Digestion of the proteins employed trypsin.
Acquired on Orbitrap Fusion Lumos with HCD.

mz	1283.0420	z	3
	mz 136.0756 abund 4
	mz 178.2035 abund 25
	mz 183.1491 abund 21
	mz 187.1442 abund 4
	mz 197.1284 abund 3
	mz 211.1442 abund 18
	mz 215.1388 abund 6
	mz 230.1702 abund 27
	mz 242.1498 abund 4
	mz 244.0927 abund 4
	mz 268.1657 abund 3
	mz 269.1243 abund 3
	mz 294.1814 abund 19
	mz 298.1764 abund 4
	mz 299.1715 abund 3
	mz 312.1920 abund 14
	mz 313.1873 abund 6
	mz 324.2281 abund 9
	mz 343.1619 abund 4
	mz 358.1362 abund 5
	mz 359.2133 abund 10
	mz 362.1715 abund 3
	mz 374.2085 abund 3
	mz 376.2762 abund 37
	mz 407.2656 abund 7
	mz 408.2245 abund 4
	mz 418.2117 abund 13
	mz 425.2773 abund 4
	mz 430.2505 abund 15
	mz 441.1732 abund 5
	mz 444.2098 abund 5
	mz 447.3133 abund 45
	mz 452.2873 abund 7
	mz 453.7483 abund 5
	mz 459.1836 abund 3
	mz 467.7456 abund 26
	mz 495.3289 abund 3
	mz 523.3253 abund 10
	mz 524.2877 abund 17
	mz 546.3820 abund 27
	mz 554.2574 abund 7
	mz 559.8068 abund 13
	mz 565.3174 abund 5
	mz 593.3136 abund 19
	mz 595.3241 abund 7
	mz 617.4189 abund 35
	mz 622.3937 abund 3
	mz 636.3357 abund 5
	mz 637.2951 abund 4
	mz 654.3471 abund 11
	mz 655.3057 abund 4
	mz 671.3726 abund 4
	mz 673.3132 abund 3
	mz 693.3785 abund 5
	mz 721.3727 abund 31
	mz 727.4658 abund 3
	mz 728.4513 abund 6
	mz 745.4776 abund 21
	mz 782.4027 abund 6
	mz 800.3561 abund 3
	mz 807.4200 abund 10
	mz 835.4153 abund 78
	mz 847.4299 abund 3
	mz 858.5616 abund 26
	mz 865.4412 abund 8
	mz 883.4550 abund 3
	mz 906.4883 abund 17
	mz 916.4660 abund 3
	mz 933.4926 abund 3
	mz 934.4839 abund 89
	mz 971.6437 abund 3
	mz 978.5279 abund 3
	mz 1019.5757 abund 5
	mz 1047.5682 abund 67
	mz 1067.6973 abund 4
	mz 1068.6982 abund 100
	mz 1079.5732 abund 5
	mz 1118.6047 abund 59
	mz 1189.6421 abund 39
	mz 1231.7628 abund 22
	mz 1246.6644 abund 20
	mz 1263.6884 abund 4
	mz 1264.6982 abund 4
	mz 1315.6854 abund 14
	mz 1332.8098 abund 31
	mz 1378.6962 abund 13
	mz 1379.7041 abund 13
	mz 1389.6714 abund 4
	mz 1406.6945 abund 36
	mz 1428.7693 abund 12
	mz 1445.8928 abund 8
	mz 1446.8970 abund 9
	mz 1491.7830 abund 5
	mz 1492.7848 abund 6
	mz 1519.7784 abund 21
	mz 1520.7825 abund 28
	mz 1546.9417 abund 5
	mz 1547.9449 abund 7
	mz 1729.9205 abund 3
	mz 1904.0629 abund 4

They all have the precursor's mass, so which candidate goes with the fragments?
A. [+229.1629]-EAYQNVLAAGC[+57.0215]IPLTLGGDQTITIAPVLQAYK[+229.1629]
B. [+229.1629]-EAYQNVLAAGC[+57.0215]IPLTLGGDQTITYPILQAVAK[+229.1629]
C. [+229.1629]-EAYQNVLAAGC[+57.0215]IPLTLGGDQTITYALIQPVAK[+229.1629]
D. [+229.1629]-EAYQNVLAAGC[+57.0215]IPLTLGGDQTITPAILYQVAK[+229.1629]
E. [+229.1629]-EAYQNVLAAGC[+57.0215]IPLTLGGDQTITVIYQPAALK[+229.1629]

[+229.1629]-EAYQNVLAAGC[+57.0215]IPLTLGGDQTITYPILQAVAK[+229.1629], candidate B.

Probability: 0.99
Ion assignments:
- 1068.70: y8
- 934.48: b6
- 835.42: b5
- 1047.57: b7
- 1118.60: b8
- 447.31: y2
- 1189.64: b9
- 376.28: y1
- 1406.69: b11
- 617.42: y4
- 721.37: b4
- 1332.81: y10
- 1520.78: b12 iso1
- 230.17: tag ion
- 546.38: y3
- 858.56: y6
- 1231.76: y9
- 745.48: y5
- 183.15: int IP-CO
- 1519.78: b12
- 1246.66: b10
- 294.18: int PLT-H2O
- 593.31: b3
- 211.14: int IP
- 906.49: a6
- 430.25: b2
- 312.19: int PLT
- 1379.70: a11 iso1
- 1378.70: a11
- 807.42: a5
- 523.33: int PILQA
- 359.21: b1
- 1446.90: y11 iso1
- 324.23: int IPL
- 1445.89: y11
- 1547.94: y12 iso1
- 452.29: int PILQ
- 728.45: y5-NH3
- 313.19: int LQA
- 215.14: int LT
- 1492.78: a12 iso1
- 1019.58: a7
- 1546.94: y12
- 1491.78: a12
- 693.38: a4
- 565.32: a3
- 358.14: int GGDQ
- 187.14: int LT-CO
- 242.15: int LQ
- 136.08: imm. Y
- 425.28: int IPLT
- 244.09: int DQ
- 343.16: int LGGD
- 1904.06: y16
- 1389.67: b11-NH3
- 374.21: int YPI
- 971.64: y7
- 299.17: int QAV
- 1729.92: b14
- 622.39: int PILQAV
- 362.17: int TYP
- 197.13: int LT-H2O
- 916.47: b6-H2O